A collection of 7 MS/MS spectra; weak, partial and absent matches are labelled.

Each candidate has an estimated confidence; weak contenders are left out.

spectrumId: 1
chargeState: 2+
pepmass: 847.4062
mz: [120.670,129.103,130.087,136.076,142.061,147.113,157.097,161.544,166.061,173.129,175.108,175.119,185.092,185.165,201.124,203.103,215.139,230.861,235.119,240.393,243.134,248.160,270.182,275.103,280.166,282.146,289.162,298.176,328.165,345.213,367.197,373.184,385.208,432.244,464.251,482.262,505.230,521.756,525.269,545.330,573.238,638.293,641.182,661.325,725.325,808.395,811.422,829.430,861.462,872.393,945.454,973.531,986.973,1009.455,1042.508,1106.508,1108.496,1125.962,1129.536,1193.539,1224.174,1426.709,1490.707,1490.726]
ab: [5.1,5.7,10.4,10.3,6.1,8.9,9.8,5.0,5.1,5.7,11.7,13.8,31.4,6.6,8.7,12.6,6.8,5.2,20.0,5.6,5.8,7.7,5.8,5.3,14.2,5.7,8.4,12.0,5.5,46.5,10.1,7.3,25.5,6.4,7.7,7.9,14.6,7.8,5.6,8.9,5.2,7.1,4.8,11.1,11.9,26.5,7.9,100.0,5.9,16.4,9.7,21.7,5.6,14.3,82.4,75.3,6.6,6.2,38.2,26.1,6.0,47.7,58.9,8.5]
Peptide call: TTPSLSPHFSSATM[Oxidation]GR with an M+1 precursor (confident)
Backbone bonds with an ion: 8 of 15
Taxon: Mus musculus
Fragment annotation:
mz,ion
175.108,a2
175.119,y1
185.092,b2-H2O
203.103,b2
280.166,PSL-H2O internal
282.146,b3-H2O
298.176,PSL internal
385.208,PSLS internal
482.262,b5-H2O
505.230,y9++
638.293,y6
661.325,y7-CH4SO
725.325,y7
808.395,y8-CH4SO
872.393,y8
945.454,y9-CH4SO
1009.455,y9
1042.508,y10-CH4SO
1106.508,y10
1129.536,y11-CH4SO
1193.539,y11
1426.709,y14-CH4SO
1490.707,y14

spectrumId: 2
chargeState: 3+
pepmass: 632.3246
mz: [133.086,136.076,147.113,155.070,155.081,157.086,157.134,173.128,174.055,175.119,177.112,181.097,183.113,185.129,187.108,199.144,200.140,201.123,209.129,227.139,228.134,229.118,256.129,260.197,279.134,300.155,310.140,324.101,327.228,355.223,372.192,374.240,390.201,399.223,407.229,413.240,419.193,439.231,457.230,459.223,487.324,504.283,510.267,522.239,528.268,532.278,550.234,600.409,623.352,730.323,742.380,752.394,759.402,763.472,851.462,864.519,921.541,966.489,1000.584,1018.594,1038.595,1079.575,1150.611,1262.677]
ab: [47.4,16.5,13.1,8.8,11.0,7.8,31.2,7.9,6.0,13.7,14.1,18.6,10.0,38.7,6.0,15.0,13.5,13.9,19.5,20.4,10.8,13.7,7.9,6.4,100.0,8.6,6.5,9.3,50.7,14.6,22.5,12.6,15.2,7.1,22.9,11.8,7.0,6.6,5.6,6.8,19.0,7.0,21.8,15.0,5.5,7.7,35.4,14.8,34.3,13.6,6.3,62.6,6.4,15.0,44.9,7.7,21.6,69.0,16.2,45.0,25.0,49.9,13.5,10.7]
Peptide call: [Delta:H(2)C(2)]-VTYC[Carbamidomethyl]PTEPGTYIINIK (fairly confident)
Backbone bonds with an ion: 12 of 15
Fragment annotation:
mz,ion
136.076,immonium Y
147.113,y1
199.144,a2
209.129,b2-H2O
227.139,b2
256.129,PGT internal
260.197,y2
372.192,b3-H2O
374.240,y3
390.201,b3
419.193,PGTY internal
487.324,y4
504.283,YIIN internal
522.239,a4
532.278,PGTYI internal
550.234,b4
600.409,y5
730.323,b6-H2O
763.472,y6
864.519,y7
921.541,y8
1000.584,y9-H2O
1018.594,y9

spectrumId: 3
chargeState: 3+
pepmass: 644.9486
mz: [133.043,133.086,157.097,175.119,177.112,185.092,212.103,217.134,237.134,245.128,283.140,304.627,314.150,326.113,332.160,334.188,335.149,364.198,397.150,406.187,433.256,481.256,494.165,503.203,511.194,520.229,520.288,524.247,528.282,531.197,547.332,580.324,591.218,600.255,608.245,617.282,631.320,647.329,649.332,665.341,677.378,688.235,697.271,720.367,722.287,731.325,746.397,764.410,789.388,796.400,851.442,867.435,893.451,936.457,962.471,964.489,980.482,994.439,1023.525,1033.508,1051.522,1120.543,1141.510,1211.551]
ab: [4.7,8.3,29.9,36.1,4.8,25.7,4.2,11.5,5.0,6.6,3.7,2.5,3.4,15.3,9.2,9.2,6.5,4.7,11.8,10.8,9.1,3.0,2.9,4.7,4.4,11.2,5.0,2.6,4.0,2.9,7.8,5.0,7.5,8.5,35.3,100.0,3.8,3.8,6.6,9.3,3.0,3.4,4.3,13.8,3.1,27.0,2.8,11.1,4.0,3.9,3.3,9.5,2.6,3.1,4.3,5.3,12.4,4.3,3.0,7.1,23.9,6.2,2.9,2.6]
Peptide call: SPFPVHVSEAC[Carbamidomethyl]NPNAC[Trioxidation]R (fairly confident)
Backbone bonds with an ion: 14 of 16
Taxon: Homo sapiens
Fragment annotation:
mz,ion
133.043,immonium C(cam)
157.097,a2
175.119,y1
185.092,b2
212.103,NP internal
217.134,PF-CO internal
237.134,VH internal
245.128,PF internal
283.140,PNA internal
304.627,y5++
314.150,b3-H2O
326.113,y2
332.160,b3
334.188,PVH internal
397.150,y3
433.256,PVHV internal
481.256,FPVH internal
494.165,y4-NH3
511.194,y4
520.288,PVHVS internal
528.282,b5
591.218,y5-NH3
608.245,y5
647.329,b6-H2O
649.332,PVHVSE internal
665.341,b6
677.378,PFPVHV internal
722.287,y6
746.397,b7-H2O
764.410,b7
851.442,b8
962.471,b9-H2O
980.482,b9
1023.525,a10
1033.508,b10-H2O
1051.522,b10
1211.551,b11

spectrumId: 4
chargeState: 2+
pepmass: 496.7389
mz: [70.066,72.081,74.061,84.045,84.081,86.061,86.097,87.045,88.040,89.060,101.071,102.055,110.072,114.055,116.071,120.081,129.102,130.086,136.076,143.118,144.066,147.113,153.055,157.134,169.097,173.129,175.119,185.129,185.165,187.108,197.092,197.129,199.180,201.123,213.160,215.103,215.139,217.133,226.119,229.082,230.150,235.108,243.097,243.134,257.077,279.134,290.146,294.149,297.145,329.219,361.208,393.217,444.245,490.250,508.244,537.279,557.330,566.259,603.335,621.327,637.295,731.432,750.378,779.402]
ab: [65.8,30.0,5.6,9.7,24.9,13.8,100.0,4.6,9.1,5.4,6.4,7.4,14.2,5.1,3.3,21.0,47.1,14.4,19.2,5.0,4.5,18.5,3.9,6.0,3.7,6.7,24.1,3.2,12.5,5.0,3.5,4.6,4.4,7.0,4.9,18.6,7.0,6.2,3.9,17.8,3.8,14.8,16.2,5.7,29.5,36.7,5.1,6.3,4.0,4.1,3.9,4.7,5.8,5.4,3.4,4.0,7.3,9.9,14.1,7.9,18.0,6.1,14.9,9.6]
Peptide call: [Acetyl]-AEIAFEDR (leaning)
Fragment annotation:
mz,ion
84.045,immonium E-H2O
86.061,a1
86.097,immonium L/I
88.040,immonium D
102.055,immonium E
114.055,b1
120.081,immonium F
175.119,y1
215.103,a2
243.097,b2
290.146,y2
566.259,y4
637.295,y5
750.378,y6

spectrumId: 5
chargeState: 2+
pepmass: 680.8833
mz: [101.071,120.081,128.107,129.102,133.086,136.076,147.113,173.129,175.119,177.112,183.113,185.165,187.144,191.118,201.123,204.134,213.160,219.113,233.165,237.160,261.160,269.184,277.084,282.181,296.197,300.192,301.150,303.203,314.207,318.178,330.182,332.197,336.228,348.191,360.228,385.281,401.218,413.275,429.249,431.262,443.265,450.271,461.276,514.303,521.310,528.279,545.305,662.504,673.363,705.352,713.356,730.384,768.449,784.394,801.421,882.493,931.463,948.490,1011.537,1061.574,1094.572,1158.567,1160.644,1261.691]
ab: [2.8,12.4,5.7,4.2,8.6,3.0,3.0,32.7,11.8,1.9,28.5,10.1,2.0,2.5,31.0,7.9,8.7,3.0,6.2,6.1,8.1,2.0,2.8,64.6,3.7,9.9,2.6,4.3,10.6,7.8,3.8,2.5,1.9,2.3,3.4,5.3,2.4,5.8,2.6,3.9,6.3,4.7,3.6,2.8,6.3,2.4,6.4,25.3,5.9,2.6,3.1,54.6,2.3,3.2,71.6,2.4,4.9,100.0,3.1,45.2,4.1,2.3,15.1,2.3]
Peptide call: VTVLFAGQNIE[Methyl]R (fairly confident)
Backbone bonds with an ion: 11 of 11
Fragment annotation:
mz,ion
101.071,immonium Q
120.081,immonium F
173.129,a2
175.119,y1
183.113,b2-H2O
185.165,VL-CO internal
191.118,FA-CO internal
201.123,b2
213.160,VL internal
219.113,FA internal
233.165,LF-CO internal
261.160,LF internal
282.181,b3-H2O
296.197,TVL-H2O internal
300.192,b3
301.150,y2-NH3
314.207,TVL internal
318.178,y2
332.197,LFA internal
360.228,VLF internal
385.281,a4
401.218,y7++
413.275,b4
431.262,y3
461.276,TVLF internal
528.279,y4-NH3
545.305,y4
673.363,y5
713.356,y6-NH3
730.384,y6
784.394,y7-NH3
801.421,y7
931.463,y8-NH3
948.490,y8
1061.574,y9
1160.644,y10
1261.691,y11

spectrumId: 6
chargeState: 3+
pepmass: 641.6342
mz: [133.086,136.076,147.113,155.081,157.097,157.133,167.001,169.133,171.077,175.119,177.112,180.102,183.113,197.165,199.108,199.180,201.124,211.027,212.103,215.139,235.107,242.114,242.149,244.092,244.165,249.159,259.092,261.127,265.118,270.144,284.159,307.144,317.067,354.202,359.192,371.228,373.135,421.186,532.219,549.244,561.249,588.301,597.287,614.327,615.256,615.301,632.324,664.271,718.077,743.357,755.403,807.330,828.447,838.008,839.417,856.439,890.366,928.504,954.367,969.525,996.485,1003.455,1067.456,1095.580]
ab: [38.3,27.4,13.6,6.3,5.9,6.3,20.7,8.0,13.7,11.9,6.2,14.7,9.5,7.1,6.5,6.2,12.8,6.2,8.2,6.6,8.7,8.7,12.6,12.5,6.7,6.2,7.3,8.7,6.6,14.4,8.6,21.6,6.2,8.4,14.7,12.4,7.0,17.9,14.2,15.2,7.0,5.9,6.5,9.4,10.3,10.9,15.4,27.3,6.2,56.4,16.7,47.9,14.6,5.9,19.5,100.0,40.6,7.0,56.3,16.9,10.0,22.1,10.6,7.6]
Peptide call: KLEEDQIIM[Oxidation]E[Methyl]DQNC[Carbamidomethyl]K (fairly confident)
Backbone bonds with an ion: 11 of 14
Taxon: Mus musculus
Fragment annotation:
mz,ion
147.113,y1
177.112,b3-H2O++
242.149,QI internal
244.092,DQ internal
259.092,EE internal
261.127,IM[Oxidation] internal
307.144,y2
354.202,b3-NH3
371.228,b3
373.135,EDQ internal
421.186,y3
532.219,y4-NH3
549.244,y4
597.287,b5-H2O
615.301,b5
664.271,y5
743.357,b6
807.330,y6
828.447,a7
839.417,b7-NH3
856.439,b7
890.366,y7-CH4SO
954.367,y7
969.525,b8
1003.455,y8-CH4SO
1067.456,y8

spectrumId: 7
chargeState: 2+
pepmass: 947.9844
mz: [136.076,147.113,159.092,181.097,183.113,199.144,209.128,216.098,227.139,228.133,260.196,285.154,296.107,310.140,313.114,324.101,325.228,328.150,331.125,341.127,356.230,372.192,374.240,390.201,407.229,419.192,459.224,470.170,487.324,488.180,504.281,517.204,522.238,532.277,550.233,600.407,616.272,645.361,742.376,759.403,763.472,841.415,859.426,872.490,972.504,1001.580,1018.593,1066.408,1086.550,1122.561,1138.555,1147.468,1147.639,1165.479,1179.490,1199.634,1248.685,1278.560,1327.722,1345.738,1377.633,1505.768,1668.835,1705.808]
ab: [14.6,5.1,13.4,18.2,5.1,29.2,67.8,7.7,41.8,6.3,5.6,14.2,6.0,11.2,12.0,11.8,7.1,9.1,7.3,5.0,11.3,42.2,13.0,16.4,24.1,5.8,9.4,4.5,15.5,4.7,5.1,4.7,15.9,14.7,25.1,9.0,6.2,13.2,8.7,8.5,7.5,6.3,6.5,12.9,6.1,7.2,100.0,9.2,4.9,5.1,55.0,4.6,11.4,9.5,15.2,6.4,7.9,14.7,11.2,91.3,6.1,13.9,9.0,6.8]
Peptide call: [Delta:H(2)C(2)]-VTYC[Carbamidomethyl]PTEPGTYIINIK (fairly confident)
Backbone bonds with an ion: 12 of 15
Fragment annotation:
mz,ion
136.076,immonium Y
147.113,y1
199.144,a2
209.128,b2-H2O
227.139,b2
228.133,IN internal
260.196,y2
296.107,YC[Carbamidomethyl]-CO internal
310.140,PTE-H2O internal
324.101,YC[Carbamidomethyl] internal
328.150,PTE internal
356.230,y3-H2O
372.192,b3-H2O
374.240,y3
390.201,b3
419.192,PGTY internal
487.324,y4
488.180,C[Carbamidomethyl]PTE internal
504.281,YIIN internal
522.238,a4
532.277,PGTYI internal
550.233,b4
600.407,y5
645.361,PGTYII internal
763.472,y6
1018.593,y9
1147.639,y10
1248.685,y11
1327.722,y12-H2O
1345.738,y12
1505.768,y13
1668.835,y14

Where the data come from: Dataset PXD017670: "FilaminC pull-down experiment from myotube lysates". Species listed for the study: Homo sapiens and Mus musculus. Pull-down study testing whether FILIP1 and other myotube proteins bind differently to two filamin C (FLNc) fragments. His-tagged FLNc domains 1-3 and domains 18-21 on Ni-NTA beads were used as bait in lysates of differentiated mouse C2 myotubes, with empty beads as control; one gel band per lane was analysed. Enzymatic digestion was performed using trypsin. The instrument was Q Exactive. Note that fragments of known charge are reported as if singly charged.